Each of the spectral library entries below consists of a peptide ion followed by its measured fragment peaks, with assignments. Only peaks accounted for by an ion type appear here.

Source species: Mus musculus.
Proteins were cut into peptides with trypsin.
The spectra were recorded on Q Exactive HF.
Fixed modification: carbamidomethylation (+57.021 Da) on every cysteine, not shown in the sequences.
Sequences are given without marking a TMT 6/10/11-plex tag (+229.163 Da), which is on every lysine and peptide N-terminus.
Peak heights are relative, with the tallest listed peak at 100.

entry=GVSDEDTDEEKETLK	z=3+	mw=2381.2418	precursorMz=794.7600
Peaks
[230.171,100] "cleaved tag"
[376.276,41] "y1"
[588.320,15] "b4"
[832.390,12] "b6"
[386.260,11] "b2"
[358.266,10] "a2"
[287.192,9] "b1"
[1048.462,8] "b8"
[667.902,8] "y7(2+)"
[590.409,7] "y3"
[775.940,5] "y9(2+)"
[719.454,4] "y4"
[538.859,4] "y5(2+)"
[489.361,4] "y2"
Est. probability: 0.99

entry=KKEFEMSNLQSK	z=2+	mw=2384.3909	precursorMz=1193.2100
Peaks
[230.171,100] "cleaved tag"
[463.309,31] "y2"
[376.276,25] "y1"
[587.429,17] "b1"
[841.483,17] "b8(2+)"
[591.368,16] "y3"
[1349.843,12] "b5"
[1073.731,11] "b3"
[1681.958,9] "b8"
[944.688,9] "b2"
[704.452,8] "y4"
[1036.570,8] "y7"
[1184.697,8] "precursor-NH3(2+)"
[559.434,8] "a1"
[905.528,7] "y6"
[1045.737,6] "a3"
[574.340,6] "y3-NH3"
[818.495,6] "y5"
[1321.848,5] "a5"
[916.694,5] "a2"
[1480.884,5] "b6"
[962.053,5] "b10(2+)"
[898.025,4] "b9(2+)"
[1184.199,4] "precursor-H2O(2+)"
[1220.804,4] "b4"
Est. probability: 0.99